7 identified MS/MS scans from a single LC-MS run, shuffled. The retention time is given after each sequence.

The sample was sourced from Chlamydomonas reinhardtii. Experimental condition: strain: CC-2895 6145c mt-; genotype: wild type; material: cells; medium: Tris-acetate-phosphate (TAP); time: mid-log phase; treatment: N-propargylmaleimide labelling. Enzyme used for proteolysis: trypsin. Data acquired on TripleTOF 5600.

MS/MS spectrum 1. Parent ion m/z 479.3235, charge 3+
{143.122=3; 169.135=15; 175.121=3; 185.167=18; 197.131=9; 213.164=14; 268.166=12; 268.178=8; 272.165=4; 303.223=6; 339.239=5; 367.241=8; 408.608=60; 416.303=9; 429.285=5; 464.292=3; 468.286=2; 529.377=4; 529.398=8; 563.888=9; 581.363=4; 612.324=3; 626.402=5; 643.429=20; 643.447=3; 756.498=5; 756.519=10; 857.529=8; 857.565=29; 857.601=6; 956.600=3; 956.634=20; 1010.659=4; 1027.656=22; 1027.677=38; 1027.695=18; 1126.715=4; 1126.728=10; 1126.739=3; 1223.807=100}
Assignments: y1 at 175.12, y3 at 416.30, y4 at 529.38, y5 at 643.43, y6 at 756.52, y7 at 857.57, y7++ at 429.29, y8 at 956.63, y9 at 1027.66, y10 at 1126.73, y11 at 1223.81, b2 at 213.16, y5-NH3 at 626.40, y9-NH3 at 1010.66, a2 at 185.17, internal VP-CO at 169.14, internal VP at 197.13, internal PVA at 268.17, internal AVT at 272.17, internal PVAVT at 468.29
Rank 1: LVPVAVTLNLLKR
Confidence: near certain
Recorded at 74.9 min

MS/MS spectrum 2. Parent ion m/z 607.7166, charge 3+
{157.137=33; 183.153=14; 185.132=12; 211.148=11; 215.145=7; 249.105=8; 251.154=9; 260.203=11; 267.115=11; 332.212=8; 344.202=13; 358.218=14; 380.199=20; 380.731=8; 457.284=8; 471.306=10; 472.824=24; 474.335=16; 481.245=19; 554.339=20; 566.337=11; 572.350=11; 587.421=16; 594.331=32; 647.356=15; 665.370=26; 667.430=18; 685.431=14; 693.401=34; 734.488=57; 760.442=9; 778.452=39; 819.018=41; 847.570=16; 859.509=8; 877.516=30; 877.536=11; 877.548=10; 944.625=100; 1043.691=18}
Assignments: y2 at 260.20, y4 at 474.34, y5 at 587.42, y6 at 734.49, y7 at 847.57, y8 at 944.63, y8++ at 472.82, y9 at 1043.69, y14++ at 819.02, b2 at 185.13, b6 at 665.37, b7 at 778.45, b8 at 877.52, b6-H2O at 647.36, b7-H2O at 760.44, b7-H2O++ at 380.73, b8-H2O at 859.51, a2 at 157.14, internal PI-CO at 183.15, internal PI at 211.15, internal HL at 251.15, internal PIF at 358.22, internal IEH at 380.20, internal VPIF at 457.28, internal TIEH at 481.25, internal PIFLT at 572.35, internal PIFLTL at 685.43
Rank 1: ALTIEHLVPIFLTLLK
Confidence: near certain
Recorded at 99.8 min

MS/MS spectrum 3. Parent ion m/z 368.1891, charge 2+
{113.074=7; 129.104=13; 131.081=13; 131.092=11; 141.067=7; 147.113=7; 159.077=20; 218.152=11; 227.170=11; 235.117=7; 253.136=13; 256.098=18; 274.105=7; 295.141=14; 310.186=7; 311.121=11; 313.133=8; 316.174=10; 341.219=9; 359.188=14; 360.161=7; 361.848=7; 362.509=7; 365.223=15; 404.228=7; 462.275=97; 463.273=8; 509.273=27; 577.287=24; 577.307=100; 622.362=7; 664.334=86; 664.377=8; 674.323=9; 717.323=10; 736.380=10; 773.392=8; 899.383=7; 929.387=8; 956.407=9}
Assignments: y1 at 147.11, y2 at 218.15, y3 at 365.22, y4 at 462.28, y5 at 577.31, y6 at 664.33, b2 at 159.08, b3 at 274.11, y1-H2O at 129.10, b2-H2O at 141.07, b3-H2O at 256.10, a2 at 131.08, p-H2O++ at 359.19
Rank 1: ASDPFAK
Confidence: near certain
Recorded at 35.2 min

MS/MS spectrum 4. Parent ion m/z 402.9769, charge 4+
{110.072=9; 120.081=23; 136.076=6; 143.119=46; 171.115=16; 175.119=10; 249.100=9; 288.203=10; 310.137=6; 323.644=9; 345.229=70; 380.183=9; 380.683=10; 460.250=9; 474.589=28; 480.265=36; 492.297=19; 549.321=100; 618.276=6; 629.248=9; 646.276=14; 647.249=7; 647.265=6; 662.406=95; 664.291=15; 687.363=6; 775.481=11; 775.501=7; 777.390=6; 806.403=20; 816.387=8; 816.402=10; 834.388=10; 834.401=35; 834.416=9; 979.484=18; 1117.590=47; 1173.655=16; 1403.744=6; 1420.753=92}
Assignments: y1 at 175.12, y2 at 288.20, y3 at 345.23, y4 at 492.30, y5 at 549.32, y6 at 662.41, y7 at 775.48, y11 at 1173.66, y13+++ at 480.27, b2 at 171.12, b8 at 834.39, b11 at 1117.59, y13-H2O at 1420.75, b8-H2O at 816.39, a2 at 143.12, a8 at 806.40, H immonium at 110.07, F immonium at 120.08
Rank 1: GLQHSSSHIIGFGIR
Confidence: near certain
Recorded at 49.5 min

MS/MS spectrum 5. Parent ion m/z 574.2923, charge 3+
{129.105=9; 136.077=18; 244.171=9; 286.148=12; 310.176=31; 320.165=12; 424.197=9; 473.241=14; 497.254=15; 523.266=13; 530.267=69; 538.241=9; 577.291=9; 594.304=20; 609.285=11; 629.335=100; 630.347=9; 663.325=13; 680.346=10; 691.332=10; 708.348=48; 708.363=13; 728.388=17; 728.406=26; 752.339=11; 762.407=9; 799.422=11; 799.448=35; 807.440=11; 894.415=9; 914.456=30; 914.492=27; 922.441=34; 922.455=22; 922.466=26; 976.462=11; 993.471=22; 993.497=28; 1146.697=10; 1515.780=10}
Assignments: y2 at 310.18, y3 at 473.24, y4 at 530.27, y5 at 629.34, y6 at 728.41, y7 at 799.42, y8 at 914.46, b5 at 523.27, b6 at 594.30, b7 at 708.35, b9 at 922.44, b10 at 993.47, b10++ at 497.25, b7-NH3 at 691.33, b10-NH3 at 976.46, a3 at 244.17, internal ATHN at 424.20, Y immonium at 136.08
Rank 1: VATHNANVDAVVGYYK
Confidence: very likely
Recorded at 48.0 min

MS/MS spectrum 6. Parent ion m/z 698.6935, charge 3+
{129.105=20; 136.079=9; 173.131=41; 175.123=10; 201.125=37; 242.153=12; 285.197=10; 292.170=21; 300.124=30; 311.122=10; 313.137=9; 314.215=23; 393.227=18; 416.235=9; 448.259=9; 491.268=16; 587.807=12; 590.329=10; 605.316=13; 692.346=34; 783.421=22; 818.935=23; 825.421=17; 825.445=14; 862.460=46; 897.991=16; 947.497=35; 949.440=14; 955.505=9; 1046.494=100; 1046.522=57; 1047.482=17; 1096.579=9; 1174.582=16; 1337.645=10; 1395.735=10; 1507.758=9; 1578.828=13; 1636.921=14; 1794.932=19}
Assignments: y1 at 175.12, y3 at 393.23, y5 at 605.32, y6 at 692.35, y9 at 949.44, y10 at 1046.49, y11 at 1174.58, y11++ at 587.81, y12 at 1337.65, y14 at 1507.76, y15 at 1578.83, y16++ at 825.42, y18++ at 947.50, b2 at 201.13, b3 at 314.22, a2 at 173.13, internal AGL at 242.15, Y immonium at 136.08
Rank 1: TVLMAAGLYKPAADSPDFAR
Confidence: near certain
Recorded at 62.8 min

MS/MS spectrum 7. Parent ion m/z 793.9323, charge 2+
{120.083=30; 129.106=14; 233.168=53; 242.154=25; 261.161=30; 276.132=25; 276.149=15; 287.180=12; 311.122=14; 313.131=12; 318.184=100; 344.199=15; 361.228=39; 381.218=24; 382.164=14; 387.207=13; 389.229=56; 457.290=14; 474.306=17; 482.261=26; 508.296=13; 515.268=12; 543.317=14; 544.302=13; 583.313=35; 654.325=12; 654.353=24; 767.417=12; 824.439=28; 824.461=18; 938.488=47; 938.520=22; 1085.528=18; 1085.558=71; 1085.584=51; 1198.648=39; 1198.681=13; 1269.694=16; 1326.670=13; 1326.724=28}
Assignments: y3 at 381.22, y4 at 482.26, y5 at 583.31, y6 at 654.35, y7 at 767.42, y8 at 824.46, y9 at 938.49, y10 at 1085.56, y11 at 1198.65, y12 at 1269.69, y13 at 1326.72, b2 at 261.16, b3 at 318.18, a2 at 233.17, internal GAI at 242.15, F immonium at 120.08
Rank 1: LFGAIFNGLATTYAK
Confidence: near certain
Recorded at 81.8 min